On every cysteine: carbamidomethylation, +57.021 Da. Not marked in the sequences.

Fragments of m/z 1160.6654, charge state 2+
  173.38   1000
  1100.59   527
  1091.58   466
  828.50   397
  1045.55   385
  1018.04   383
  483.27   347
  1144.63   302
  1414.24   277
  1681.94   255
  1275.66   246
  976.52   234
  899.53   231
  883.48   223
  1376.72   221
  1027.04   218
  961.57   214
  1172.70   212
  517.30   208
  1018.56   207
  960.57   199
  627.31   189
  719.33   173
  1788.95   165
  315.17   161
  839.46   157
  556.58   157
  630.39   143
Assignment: IGILIEGADNGLAAIAPALTAISR
Certainty: 60%
Peaks accounted for: y8 828.50 | y9 899.53 | y18 1681.94

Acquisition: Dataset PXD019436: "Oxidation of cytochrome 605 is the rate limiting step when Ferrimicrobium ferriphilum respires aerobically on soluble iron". Derived from Ferrimicrobium acidiphilum DSM 19497. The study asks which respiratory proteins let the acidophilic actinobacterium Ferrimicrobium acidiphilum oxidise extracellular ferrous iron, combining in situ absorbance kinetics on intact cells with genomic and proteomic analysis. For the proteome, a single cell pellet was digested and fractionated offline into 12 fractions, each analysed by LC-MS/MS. Sample conditions: strain: DSM 19497; material: cells. The peptides result from digestion with trypsin. Instrument: Orbitrap Fusion; fragmentation: HCD.